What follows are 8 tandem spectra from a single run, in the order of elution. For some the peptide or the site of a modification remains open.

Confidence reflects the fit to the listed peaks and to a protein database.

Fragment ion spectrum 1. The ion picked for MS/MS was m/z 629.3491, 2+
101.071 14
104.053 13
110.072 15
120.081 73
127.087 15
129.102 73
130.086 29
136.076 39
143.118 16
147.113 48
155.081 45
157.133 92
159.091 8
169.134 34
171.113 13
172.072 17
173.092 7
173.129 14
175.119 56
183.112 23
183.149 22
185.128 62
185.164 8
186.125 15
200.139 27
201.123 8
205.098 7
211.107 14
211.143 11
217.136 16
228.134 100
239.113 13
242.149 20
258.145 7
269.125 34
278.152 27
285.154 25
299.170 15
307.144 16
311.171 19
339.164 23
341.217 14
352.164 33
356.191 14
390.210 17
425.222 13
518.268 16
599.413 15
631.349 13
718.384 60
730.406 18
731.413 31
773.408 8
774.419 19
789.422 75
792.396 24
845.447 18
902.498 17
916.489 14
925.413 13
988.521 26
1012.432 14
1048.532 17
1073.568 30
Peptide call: ALGNLASLQSQR
Estimated confidence: confident, 99%
Precursor mass error: -0.0 ppm
Fragment assignments: Q immonium at 101.07 | a2 at 157.13 | y1 at 175.12 | b2 at 185.13 | b3 at 242.15 | int. LGN at 285.15 | int. NLA at 299.17 | b4-NH3 at 339.16 | b4 at 356.19 | y3 at 390.21 | y4 at 518.27 | y5 at 631.35 | y6 at 718.38 | y7 at 789.42 | y8 at 902.50 | y10 at 1073.57

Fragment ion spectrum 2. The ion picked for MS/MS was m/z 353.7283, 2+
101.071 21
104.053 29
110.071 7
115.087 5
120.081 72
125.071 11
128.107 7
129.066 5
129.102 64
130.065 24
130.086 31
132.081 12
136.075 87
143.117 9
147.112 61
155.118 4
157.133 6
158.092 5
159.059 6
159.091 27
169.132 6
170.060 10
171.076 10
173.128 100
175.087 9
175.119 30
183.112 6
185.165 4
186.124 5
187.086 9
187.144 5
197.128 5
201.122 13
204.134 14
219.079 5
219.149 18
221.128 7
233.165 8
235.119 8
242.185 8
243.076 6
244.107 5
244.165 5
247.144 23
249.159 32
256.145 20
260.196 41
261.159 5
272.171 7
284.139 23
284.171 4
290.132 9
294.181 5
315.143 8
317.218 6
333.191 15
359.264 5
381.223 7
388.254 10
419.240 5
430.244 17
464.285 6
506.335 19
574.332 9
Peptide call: no confident match

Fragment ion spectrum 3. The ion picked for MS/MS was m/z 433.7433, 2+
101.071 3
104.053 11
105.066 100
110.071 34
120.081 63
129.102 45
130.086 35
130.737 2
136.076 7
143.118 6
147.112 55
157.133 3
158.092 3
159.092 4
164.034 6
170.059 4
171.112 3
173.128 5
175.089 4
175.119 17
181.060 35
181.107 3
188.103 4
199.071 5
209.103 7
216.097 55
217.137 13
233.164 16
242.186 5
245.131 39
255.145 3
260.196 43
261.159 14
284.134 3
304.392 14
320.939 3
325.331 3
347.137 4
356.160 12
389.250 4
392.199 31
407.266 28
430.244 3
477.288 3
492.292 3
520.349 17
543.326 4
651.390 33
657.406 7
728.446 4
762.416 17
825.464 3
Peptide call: SQMLFLK
Estimated confidence: probable, 90%
Precursor mass error: -1.3 ppm
Fragment assignments: Q immonium at 101.07 | M immonium at 104.05 | F immonium at 120.08 | y1-H2O at 129.10 | y1-NH3 at 130.09 | y1 at 147.11 | a2 at 188.10 | b2-NH3 at 199.07 | b2 at 216.10 | int. ML-CO at 217.14 | int. LF-CO at 233.16 | y2-H2O at 242.19 | int. ML at 245.13 | y2 at 260.20 | int. LF at 261.16 | b3 at 347.14 | int. MLF at 392.20 | y3 at 407.27 | y4 at 520.35 | y5 at 651.39 | y6-NH3 at 762.42

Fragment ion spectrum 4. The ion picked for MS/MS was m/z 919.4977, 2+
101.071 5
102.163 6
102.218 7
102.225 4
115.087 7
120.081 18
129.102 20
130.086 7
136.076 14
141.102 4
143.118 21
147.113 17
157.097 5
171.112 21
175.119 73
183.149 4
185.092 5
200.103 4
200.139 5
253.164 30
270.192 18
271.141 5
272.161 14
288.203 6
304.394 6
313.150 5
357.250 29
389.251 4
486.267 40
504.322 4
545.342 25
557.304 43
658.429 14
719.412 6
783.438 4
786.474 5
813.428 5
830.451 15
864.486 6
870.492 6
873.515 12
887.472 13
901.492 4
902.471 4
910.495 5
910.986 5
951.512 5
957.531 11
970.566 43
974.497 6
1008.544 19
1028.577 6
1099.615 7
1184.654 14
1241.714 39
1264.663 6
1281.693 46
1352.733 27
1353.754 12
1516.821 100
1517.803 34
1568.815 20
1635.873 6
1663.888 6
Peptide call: LRSEAPPLSGPPGSGFLR
Estimated confidence: confident, 99%
Precursor mass error: -2.1 ppm
Fragment assignments: F immonium at 120.08 | y1 at 175.12 | b2-NH3 at 253.16 | b2 at 270.19 | y2 at 288.20 | b4 at 486.27 | b5 at 557.30 | y8-NH3 at 813.43 | y8 at 830.45 | b8 at 864.49 | y9 at 887.47 | p-H2O++ at 910.50 | p-NH3++ at 910.99 | y10 at 974.50 | b10 at 1008.54 | y12 at 1184.65 | y13-NH3 at 1264.66 | y13 at 1281.69 | y14 at 1352.73 | y16 at 1568.82 | a17 at 1635.87 | b17 at 1663.89

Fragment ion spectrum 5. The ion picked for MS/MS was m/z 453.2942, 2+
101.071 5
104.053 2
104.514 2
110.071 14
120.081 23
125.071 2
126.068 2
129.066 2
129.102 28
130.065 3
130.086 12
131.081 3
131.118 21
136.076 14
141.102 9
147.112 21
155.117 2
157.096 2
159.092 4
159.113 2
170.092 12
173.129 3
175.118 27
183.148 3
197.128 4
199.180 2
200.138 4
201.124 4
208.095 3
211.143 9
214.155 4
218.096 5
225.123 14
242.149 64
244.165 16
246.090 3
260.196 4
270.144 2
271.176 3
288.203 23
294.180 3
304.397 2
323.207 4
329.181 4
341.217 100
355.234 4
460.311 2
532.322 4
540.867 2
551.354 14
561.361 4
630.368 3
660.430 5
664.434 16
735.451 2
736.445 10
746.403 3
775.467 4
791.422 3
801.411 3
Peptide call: IQIPLPPK
Estimated confidence: likely, 75%
Fragment assignments: Q immonium at 101.07 | y1-H2O at 129.10 | y1-NH3 at 130.09 | y1 at 147.11 | int. IP-CO at 183.15 | int. IP at 211.14 | a2 at 214.16 | b2-NH3 at 225.12 | b2 at 242.15 | y2 at 244.17 | y3-H2O at 323.21 | y3 at 341.22 | b3 at 355.23 | y5 at 551.35 | y6 at 664.43 | y7-NH3 at 775.47

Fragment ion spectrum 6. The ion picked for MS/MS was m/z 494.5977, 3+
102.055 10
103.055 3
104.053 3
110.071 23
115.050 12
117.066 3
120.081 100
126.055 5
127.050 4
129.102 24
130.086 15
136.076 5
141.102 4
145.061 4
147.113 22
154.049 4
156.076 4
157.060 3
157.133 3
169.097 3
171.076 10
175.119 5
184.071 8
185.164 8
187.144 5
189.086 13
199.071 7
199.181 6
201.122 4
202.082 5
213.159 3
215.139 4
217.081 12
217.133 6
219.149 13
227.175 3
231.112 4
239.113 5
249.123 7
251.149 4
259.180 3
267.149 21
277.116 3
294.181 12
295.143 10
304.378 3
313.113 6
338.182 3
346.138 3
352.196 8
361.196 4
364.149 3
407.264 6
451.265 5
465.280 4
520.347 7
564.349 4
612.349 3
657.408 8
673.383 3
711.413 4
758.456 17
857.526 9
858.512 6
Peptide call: GGSEFFVTHLLFK
Estimated confidence: confident, 99%
Precursor mass error: -0.1 ppm
Fragment assignments: E immonium at 102.06 | H immonium at 110.07 | b2 at 115.05 | int. GS-CO at 117.07 | F immonium at 120.08 | int. GS-H2O at 127.05 | y1-H2O at 129.10 | y1-NH3 at 130.09 | int. GS at 145.06 | y1 at 147.11 | b3-H2O at 184.07 | int. SE-CO at 189.09 | int. SE-H2O at 199.07 | int. LL-CO at 199.18 | int. VT at 201.12 | b3 at 202.08 | int. SE at 217.08 | int. LL at 227.18 | int. TH at 239.11 | int. EF-CO at 249.12 | int. HL at 251.15 | int. FF-CO at 267.15 | int. EF at 277.12 | y2 at 294.18 | int. FF at 295.14 | b4-H2O at 313.11 | int. VTH at 338.18 | int. SEF-H2O at 346.14 | int. THL at 352.20 | int. SEF at 364.15 | y3 at 407.26 | int. VTHL at 451.27 | int. THLL at 465.28 | y4 at 520.35 | y5 at 657.41 | y6 at 758.46 | y7 at 857.53

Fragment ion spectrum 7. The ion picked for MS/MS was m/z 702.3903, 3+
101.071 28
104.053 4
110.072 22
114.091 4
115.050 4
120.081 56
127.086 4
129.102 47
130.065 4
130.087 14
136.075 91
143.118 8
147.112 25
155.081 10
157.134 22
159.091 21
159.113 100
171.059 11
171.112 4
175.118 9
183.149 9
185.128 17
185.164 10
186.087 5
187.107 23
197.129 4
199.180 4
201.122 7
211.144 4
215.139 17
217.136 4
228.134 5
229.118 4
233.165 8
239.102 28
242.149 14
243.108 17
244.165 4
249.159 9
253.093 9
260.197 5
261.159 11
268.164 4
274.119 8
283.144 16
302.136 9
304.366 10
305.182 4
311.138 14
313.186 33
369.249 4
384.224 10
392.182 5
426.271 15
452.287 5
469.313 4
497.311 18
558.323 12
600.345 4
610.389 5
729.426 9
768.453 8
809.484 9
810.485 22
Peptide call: no confident match

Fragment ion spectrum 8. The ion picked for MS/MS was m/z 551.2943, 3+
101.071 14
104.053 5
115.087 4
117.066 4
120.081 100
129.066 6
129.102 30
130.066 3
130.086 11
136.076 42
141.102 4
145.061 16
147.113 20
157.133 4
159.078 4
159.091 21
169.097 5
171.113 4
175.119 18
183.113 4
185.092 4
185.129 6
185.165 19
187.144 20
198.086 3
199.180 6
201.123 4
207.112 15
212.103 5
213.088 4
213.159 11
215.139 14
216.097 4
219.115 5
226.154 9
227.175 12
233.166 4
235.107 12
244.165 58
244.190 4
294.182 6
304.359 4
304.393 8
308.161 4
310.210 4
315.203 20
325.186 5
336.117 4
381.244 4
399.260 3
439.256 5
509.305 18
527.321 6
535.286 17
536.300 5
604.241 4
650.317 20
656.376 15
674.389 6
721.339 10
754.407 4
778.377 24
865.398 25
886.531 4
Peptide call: QTLLAFLSGADGYAPK
Estimated confidence: confident, 99%
Precursor mass error: -0.4 ppm
Fragment assignments: a1 at 101.07 | int. SG-CO at 117.07 | F immonium at 120.08 | int. GA at 129.07 | y1-H2O at 129.10 | y1-NH3 at 130.09 | Y immonium at 136.08 | int. AP-CO at 141.10 | int. SG at 145.06 | y1 at 147.11 | int. LA-CO at 157.13 | int. AP at 169.10 | int. LS-H2O at 183.11 | int. LA at 185.13 | int. TL-CO at 187.14 | int. SGA-H2O at 198.09 | int. LL-CO at 199.18 | int. LS at 201.12 | int. YA-CO at 207.11 | b2-H2O at 212.10 | b2-NH3 at 213.09 | int. TL at 215.14 | int. SGA at 216.10 | y2-H2O at 226.15 | int. LL at 227.18 | int. YA at 235.11 | y2 at 244.17 | y3 at 315.20 | b3-H2O at 325.19 | int. DGY at 336.12 | int. TLLA at 399.26 | b4-NH3 at 439.26 | b5-H2O at 509.31 | b5 at 527.32 | y5 at 535.29 | y6 at 650.32 | b6-H2O at 656.38 | b6 at 674.39 | y7 at 721.34 | y8 at 778.38 | y9 at 865.40

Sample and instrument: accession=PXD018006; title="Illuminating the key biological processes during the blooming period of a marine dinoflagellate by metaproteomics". Sample from Prorocentrum donghaiense. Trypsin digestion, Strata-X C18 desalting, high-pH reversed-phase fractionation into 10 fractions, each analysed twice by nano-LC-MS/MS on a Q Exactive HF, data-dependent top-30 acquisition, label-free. Sample details: material: cells (field phytoplankton); setting: coastal sea, dinoflagellate bloom area; extract: tryptic peptides, high-pH reversed-phase fraction. Digested with trypsin. MS/MS on Q Exactive HF, fragmentation by HCD.